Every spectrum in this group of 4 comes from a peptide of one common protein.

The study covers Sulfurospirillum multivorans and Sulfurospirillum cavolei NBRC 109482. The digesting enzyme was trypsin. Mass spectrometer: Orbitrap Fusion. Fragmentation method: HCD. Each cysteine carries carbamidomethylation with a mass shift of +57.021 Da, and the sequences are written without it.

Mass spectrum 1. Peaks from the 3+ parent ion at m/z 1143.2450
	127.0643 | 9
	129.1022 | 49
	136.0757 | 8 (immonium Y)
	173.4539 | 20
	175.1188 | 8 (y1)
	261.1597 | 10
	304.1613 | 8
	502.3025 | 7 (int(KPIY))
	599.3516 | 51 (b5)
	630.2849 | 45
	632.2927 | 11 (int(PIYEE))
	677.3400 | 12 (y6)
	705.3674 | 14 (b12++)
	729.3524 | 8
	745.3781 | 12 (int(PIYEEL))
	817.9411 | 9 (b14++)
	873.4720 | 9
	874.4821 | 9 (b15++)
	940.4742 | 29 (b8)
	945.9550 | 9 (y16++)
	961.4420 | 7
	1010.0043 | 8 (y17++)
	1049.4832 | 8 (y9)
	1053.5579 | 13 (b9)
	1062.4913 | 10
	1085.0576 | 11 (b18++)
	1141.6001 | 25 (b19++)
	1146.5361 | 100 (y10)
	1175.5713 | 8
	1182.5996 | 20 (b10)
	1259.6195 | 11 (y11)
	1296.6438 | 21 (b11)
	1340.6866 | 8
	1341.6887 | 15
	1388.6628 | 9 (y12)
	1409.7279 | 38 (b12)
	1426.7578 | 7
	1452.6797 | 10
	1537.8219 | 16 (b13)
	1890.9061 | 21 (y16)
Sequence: RVETLPEDLENLKPIYEELPGWESVVGCR - 99%

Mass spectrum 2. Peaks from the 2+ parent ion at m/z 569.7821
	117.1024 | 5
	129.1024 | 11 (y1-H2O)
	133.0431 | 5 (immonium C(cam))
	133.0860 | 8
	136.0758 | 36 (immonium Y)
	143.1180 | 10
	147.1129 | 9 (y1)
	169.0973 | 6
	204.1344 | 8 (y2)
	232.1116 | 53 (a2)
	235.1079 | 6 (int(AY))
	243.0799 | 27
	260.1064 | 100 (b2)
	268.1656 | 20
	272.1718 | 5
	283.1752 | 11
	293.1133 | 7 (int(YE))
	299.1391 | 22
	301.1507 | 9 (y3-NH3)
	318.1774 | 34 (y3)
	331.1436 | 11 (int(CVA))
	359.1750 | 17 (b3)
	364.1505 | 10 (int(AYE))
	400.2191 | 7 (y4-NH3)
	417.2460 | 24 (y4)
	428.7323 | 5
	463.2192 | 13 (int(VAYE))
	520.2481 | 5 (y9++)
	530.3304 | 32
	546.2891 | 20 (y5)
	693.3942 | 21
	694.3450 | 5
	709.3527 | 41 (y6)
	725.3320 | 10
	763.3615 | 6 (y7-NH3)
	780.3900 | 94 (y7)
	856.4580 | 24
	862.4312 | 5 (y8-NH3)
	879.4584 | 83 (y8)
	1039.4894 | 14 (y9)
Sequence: VCVAYEVNGK - 99%

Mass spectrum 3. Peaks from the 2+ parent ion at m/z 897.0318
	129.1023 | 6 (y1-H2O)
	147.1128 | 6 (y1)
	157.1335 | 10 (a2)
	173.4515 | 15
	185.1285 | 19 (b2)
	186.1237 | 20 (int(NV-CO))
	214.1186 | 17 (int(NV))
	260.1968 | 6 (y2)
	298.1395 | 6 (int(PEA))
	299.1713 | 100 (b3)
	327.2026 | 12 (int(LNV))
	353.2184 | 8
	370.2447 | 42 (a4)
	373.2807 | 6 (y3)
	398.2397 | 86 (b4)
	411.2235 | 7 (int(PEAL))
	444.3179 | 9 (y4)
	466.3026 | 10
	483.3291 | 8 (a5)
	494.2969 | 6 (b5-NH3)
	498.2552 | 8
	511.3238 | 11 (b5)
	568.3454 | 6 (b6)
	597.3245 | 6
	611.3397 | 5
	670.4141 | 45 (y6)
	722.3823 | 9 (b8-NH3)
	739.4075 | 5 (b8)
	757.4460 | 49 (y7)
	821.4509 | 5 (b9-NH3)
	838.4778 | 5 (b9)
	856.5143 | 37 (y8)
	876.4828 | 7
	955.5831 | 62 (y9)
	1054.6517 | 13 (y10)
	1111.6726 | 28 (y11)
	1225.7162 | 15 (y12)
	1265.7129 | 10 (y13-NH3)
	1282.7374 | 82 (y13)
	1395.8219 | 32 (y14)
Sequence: ALNVIGNGVVVSPEALIK - 99%

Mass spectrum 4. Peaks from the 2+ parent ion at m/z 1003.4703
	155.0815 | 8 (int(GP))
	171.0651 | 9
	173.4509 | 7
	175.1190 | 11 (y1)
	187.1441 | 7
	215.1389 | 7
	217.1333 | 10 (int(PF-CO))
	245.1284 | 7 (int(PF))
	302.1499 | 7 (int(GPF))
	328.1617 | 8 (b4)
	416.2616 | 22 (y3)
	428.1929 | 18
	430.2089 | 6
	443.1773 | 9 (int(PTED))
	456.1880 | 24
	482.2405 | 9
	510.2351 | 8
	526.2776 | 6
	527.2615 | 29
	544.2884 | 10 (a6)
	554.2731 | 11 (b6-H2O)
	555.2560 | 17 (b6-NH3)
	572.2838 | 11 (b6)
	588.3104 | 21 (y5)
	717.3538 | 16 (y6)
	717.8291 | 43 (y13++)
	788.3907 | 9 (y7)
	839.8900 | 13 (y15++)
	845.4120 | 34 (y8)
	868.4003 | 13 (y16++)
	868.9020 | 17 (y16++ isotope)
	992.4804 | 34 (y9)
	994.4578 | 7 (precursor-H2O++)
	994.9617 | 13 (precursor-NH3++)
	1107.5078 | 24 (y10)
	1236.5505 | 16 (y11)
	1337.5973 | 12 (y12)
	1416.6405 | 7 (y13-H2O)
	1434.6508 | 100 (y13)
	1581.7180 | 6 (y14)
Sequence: VGNGPFPTEDFGAEGDQLR - 99%

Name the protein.
Adenylosuccinate synthetase (purA, A0AA86AP15, Sulfurospirillum multivorans).

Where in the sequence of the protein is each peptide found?
ALNVIGNGVVVSPEALIK (64-81), VGNGPFPTEDFGAEGDQLR (268-286), VCVAYEVNGK (338-347), RVETLPEDLENLKPIYEELPGWESVVGCR (348-376).

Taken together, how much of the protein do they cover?
Sequence coverage is 18% (76 of 415 residues).